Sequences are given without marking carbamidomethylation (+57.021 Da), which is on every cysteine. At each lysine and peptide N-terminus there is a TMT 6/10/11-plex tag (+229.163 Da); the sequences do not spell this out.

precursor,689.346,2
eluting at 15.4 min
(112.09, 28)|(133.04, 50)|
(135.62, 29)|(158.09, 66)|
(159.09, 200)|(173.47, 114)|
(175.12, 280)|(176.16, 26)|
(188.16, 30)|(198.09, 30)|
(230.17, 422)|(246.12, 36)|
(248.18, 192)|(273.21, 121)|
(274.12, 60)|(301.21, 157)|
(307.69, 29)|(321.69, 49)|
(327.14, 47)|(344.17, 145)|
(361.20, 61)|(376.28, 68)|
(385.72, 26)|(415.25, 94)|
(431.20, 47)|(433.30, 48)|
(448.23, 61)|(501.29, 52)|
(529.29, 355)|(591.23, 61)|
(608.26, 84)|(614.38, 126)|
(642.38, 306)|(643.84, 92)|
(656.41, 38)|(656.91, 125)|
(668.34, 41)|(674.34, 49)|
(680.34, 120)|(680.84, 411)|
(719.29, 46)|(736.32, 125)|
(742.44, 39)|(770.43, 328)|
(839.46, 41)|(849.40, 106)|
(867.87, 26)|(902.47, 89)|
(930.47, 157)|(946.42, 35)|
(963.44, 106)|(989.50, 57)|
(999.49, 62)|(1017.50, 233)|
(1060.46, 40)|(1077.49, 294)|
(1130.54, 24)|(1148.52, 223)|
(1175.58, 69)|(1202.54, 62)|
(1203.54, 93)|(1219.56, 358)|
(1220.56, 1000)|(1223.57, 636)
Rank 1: ANNIQCSWR (firm, 99%)
Elemental formula: C55[13C]4H93N18[15N]O17S
Theoretical neutral mass: 1376.6822 Da
Matched intensity: 59%
Bonds covered: 8 of 8
Source protein: Homoserine kinase (CTHT_0062710, G0SE72)
Observed mass: 1376.677 Da
Matched peaks:
112.09: R-NH3 immonium
133.04: C(cam) immonium
158.09: y1-NH3
159.09: W immonium
175.12: y1
230.17: cleaved tag
246.12: int. SW-CO
273.21: a1
274.12: int. SW
301.21: b1
344.17: y2-NH3
361.20: y2
415.25: b2
431.20: y3-NH3
448.23: y3
501.29: a3
529.29: b3
591.23: y4-NH3
608.26: y4
614.38: a4
642.38: b4
680.34: p-H2O++
680.84: p-NH3++
719.29: y5-NH3
736.32: y5
742.44: a5
770.43: b5
849.40: y6
902.47: a6
930.47: b6
946.42: y7-NH3
963.44: y7
989.50: a7
999.49: b7-H2O
1017.50: b7
1060.46: y8-NH3
1077.49: y8

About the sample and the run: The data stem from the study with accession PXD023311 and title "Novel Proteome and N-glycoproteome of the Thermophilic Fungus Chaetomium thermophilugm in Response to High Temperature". The sample was taken from Thermochaetoides thermophila. Sample conditions: strain: CGMCC 3.17990; material: mycelium; medium: CCM medium; time: 3 days growth; temperature: 30, 50 and 55 °C mixed in one TMT set; fraction: 18. Protein digestion was performed with trypsin. Acquired on Q Exactive Plus with HCD.